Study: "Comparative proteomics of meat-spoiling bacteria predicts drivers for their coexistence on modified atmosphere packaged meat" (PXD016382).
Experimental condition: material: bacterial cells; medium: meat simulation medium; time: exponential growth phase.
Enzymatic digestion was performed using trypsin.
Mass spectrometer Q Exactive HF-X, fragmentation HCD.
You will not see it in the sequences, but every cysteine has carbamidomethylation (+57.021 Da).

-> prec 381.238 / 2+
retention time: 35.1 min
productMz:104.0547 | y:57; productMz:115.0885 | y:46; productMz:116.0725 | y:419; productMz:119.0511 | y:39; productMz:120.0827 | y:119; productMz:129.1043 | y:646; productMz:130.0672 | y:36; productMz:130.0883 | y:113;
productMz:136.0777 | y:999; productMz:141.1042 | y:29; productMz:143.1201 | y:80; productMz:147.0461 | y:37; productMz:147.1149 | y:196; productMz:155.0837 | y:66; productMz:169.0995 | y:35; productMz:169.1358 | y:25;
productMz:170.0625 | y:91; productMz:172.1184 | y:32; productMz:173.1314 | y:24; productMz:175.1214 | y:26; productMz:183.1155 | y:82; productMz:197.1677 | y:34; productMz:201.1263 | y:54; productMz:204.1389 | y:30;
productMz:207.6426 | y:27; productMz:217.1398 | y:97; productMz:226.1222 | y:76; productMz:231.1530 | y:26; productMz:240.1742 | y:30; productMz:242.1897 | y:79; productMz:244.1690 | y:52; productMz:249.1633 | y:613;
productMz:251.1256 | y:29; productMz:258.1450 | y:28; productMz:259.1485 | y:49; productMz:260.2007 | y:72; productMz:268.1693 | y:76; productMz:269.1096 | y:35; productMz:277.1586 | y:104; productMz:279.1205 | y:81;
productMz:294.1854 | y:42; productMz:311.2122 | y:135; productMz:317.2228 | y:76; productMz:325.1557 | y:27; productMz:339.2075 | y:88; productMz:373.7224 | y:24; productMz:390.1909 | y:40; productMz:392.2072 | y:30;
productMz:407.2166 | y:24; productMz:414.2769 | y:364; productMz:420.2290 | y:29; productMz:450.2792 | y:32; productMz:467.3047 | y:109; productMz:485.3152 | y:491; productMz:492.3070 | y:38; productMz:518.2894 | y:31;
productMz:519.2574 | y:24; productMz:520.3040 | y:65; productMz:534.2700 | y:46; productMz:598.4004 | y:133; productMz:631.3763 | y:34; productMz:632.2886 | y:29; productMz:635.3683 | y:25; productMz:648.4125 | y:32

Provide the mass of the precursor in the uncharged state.
Computed: 760.461 Da. Method: (m/z − 1.00728) × 2.

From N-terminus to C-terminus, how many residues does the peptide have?
A total of 7 residues.

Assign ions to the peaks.
* 136.0777 = imm(Y)
* 129.1043 = y1-H2O
* 249.1633 = a2
* 485.3152 = y5
* 414.2769 = y4
* 147.1149 = y1
* 598.4004 = y6
* 130.0883 = y1-NH3
* 277.1586 = b2
* 339.2075 = int(IAPG)
* 242.1897 = y2-H2O
* 317.2228 = y3
* 268.1693 = int(PGI)
* 226.1222 = int(APG)
* 260.2007 = y2
* 155.0837 = int(PG)
* 259.1485 = b2-H2O
* 169.0995 = int(AP)
* 141.1042 = int(AP-CO)
* 207.6426 = y4++

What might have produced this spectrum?
YIAPGIK, 99%

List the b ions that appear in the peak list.
b2.

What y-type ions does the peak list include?
y1, y2, y3, y4, y5 and y6.